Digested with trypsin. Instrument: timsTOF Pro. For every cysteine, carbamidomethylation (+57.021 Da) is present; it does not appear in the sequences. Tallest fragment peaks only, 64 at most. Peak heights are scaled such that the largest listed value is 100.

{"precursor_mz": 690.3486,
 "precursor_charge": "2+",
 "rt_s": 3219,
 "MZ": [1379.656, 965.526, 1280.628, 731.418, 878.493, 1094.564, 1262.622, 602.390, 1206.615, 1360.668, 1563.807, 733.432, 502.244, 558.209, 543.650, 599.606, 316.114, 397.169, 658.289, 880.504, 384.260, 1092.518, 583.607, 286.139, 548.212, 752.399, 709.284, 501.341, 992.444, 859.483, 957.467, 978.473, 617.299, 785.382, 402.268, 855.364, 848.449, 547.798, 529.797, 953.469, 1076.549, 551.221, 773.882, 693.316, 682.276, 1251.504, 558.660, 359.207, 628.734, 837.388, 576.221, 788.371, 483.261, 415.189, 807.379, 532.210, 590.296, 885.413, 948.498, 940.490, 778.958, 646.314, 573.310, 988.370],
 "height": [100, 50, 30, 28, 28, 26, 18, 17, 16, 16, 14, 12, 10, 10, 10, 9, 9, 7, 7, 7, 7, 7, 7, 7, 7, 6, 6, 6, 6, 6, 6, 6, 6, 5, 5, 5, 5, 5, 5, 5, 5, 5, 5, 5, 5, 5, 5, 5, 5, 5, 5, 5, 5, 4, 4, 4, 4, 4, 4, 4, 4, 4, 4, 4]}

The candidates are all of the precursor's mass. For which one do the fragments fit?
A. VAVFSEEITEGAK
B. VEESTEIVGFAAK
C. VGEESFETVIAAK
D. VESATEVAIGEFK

Option C. Tally of matched b and y ions: 1 for A, 2 for B, 12 for C and 1 for D.

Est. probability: 0.99
Explained peaks: b3 (286.139); GEE internal (316.114); y4-H2O (384.260); b4-H2O (397.169); y4 (402.268); b4 (415.189); y9 2+ (483.261); y5 (501.341); y10 2+ (547.798); y6 (602.390); y7 (731.418); y8 (878.493); y9-NH3 (948.498); y9 (965.526); y10-H2O (1076.549); y10 (1094.564); y12-H2O (1262.622); y12 (1280.628)